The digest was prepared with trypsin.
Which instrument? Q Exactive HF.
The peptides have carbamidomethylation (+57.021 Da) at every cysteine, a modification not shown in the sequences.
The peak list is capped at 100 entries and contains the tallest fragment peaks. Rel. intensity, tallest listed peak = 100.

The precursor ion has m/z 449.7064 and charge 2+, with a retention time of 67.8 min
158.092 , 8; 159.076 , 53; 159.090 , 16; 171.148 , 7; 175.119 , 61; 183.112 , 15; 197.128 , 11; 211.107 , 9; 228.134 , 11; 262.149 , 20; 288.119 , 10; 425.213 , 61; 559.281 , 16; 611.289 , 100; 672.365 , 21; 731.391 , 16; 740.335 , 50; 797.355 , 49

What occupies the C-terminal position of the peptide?
It is arginine (R).

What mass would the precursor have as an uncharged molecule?
(m/z − 1.00728) × 2 = 897.398 Da.

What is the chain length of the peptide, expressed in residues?
Residues: 7.

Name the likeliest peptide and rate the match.
TGEWYSR
Reliability: 99%

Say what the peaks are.
y1-NH3+ at 158.09, b2+ at 159.08, W immonium at 159.09, y1+ at 175.12, y2+ at 262.15, b3+ at 288.12, y3+ at 425.21, y4+ at 611.29, y5+ at 740.34, y6+ at 797.36

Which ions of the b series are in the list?
b2 and b3.

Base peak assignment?
m/z 611.289 is due to y4+, that is, the last 4 residues (WYSR), charge 1+.